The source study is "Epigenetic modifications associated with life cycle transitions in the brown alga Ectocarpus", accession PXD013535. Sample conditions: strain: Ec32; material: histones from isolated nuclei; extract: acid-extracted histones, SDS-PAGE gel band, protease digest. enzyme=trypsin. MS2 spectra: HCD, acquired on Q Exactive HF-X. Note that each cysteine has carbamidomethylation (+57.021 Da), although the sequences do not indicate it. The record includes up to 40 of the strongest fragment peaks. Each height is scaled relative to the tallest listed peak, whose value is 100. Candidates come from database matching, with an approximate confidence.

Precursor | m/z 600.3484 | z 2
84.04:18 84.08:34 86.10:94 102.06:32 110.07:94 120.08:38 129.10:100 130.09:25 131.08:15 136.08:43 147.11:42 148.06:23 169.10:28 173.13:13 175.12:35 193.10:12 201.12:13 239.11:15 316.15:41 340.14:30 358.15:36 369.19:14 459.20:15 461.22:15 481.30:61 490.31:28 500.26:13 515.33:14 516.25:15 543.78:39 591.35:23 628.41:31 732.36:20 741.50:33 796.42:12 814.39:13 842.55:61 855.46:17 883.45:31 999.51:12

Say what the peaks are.
- imm. Q-17, 84.04
- imm. L/I, 86.10
- imm. H, 110.07
- imm. Y, 136.08
- y(1), 175.12
- a(2), 193.10
- internal HT, 239.11
- b(3)-18, 340.14
- b(3), 358.15
- b(4), 459.20
- y(8)-18(2+), 481.30
- y(8)(2+), 490.31
- y(4), 515.33
- prec-18(2+), 591.35
- y(5), 628.41
- y(6), 741.50
- y(7), 842.55

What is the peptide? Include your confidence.
GYHTILLVQR
Estimated confidence: almost certain